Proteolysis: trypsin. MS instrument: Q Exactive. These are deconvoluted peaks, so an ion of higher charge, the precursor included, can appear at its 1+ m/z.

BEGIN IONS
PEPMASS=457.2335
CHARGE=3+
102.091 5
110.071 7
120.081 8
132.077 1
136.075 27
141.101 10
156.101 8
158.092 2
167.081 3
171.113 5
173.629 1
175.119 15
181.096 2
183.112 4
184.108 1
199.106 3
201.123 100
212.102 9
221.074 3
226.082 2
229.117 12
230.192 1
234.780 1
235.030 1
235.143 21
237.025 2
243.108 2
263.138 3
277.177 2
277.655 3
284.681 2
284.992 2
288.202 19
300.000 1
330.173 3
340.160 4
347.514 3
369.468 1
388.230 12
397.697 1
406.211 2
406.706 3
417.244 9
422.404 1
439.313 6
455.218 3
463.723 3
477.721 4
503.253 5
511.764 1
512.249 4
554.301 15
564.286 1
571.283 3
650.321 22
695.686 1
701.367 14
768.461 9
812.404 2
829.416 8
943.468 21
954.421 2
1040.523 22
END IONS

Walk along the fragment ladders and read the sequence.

The precursor ion (m/z 457.2335, charge 3+) has a neutral mass of 1368.679 Da.

Here is the y series, read from the C-terminus and starting from water plus a proton (19.018):
y1 175.119: +156.101 = R
y2 288.202: +113.083 = L/I
y3 417.244: +129.042 = E
y4 554.301: +137.057 = H
y5 701.367: +147.066 = F
y6 829.416: +128.049 = Q
y7 943.468: +114.052 = N
y8 1040.523: +97.055 = P
Taking the last y ion from MH+ leaves 329.16 = a gap, not read here

Partial sequence: <329.16>PNQFHELR. Leu and Ile weigh the same, so both are written L.

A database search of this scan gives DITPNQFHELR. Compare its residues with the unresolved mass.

DIT weighs 329.159, for the gap of 329.16.
Peptide mass: 1368.679 Da (calculated).

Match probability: 99%
Fragment annotation: 110.071: H immonium, 120.081: F immonium, 158.092: y1-NH3, 171.113: internal TP-CO, 175.119: y1, 181.096: internal TP-H2O, 184.108: internal PN-CO, 199.106: internal TP, 201.123: a2, 212.102: internal PN, 229.117: b2, 243.108: internal NQ, 277.655: y4^2, 288.202: y2, 340.160: internal PNQ, 347.514: y8^3, 406.211: y6-H2O^2, 406.706: y6-NH3^2, 417.244: y3, 463.723: y7-NH3^2, 511.764: y8-H2O^2, 512.249: y8-NH3^2, 554.301: y4, 571.283: y9^2, 701.367: y5, 812.404: y6-NH3, 829.416: y6, 943.468: y7, 1040.523: y8